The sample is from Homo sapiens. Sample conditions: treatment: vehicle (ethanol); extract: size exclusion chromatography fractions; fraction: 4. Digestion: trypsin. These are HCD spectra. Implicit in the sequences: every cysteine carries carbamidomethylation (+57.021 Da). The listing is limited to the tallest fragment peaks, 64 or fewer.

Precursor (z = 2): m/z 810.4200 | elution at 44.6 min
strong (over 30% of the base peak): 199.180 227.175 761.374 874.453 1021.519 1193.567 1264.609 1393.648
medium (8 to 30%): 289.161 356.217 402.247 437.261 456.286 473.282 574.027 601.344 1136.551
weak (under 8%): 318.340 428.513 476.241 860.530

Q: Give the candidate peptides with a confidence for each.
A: LLEAGN(+0.98)FICQALNR
Posterior probability: 0.99
Could also be: none close

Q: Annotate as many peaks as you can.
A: 199.180: a2, 227.175: b2, 289.161: y2, 356.217: b3, 402.247: y3, 473.282: y4, 601.344: y5, 761.374: y6, 874.453: y7, 1021.519: y8, 1136.551: y9, 1193.567: y10, 1264.609: y11, 1393.648: y12

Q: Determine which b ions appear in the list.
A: b2 and b3.